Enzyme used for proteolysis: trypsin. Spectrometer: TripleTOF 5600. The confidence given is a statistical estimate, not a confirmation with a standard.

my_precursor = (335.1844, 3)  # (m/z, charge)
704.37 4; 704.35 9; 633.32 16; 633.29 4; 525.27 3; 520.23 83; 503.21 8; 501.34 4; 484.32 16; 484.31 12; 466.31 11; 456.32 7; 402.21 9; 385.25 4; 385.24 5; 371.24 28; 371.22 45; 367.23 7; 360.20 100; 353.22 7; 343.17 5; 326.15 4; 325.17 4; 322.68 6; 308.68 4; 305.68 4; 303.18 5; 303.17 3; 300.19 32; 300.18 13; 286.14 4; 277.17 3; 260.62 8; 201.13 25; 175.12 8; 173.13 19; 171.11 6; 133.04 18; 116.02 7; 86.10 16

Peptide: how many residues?
9 residues.

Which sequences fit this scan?
TVVALC(cam)GQR - 0.99

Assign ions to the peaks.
[(360.20, "y3+"), (520.23, "y4+"), (371.22, "b4+"), (300.19, "b3+"), (201.13, "b2+"), (173.13, "a2+"), (133.04, "imm(C(cam))"), (633.32, "y5+"), (484.31, "b5+"), (466.31, "b5-H2O+"), (402.21, "y7++"), (704.35, "y6+"), (503.21, "y4-NH3+"), (260.62, "y4++"), (175.12, "y1+"), (353.22, "b4-H2O+"), (171.11, "VA internal"), (343.17, "y3-NH3+"), (303.17, "y2+")]